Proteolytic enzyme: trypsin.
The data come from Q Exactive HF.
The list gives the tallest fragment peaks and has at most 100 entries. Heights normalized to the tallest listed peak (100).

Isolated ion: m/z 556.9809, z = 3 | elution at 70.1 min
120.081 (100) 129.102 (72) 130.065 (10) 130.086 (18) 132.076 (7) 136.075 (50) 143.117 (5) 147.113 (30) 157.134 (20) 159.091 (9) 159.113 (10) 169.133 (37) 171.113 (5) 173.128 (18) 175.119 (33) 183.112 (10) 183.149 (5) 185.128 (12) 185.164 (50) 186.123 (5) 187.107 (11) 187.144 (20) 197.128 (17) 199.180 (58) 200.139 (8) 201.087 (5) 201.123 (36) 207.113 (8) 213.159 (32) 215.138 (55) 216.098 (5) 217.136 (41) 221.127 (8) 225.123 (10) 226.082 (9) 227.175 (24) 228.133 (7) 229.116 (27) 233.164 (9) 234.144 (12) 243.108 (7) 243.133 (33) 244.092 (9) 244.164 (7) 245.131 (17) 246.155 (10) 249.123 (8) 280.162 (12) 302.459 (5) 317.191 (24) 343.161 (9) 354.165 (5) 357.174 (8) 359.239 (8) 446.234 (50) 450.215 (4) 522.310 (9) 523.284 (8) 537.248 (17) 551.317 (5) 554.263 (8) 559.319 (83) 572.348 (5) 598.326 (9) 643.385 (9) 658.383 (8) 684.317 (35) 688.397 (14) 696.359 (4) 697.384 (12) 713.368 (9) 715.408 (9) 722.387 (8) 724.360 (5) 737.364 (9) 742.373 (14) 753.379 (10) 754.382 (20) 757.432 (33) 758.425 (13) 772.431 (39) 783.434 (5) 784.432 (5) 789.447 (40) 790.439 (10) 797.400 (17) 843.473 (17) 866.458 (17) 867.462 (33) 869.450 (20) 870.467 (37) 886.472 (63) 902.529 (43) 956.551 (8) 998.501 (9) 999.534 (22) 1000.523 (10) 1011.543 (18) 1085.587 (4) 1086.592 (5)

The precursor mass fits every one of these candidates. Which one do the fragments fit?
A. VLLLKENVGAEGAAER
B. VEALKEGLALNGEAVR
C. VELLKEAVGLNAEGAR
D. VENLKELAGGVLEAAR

Pick D, VENLKELAGGVLEAAR.

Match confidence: 99%
Assigned peaks: y(1) 175.119; y(2) 246.155; y(3) 317.191; y(4) 446.234; y(5) 559.319; y(5)²⁺ 280.162; y(6) 658.383; y(7) 715.408; y(8) 772.431; y(9) 843.473; y(10) 956.551; y(11) 1085.587; b(2) 229.116; b(3) 343.161; b(10) 1011.543; b(6)-NH3 696.359; a(2) 201.123; int ENL 357.174; y(11) 13C 1086.592
Probable co-eluting peptide: VLITTDLLAR [z=2] - b(2) 213.159; y(3) 359.239; y(6) 688.397; y(7) 789.447; y(8) 902.529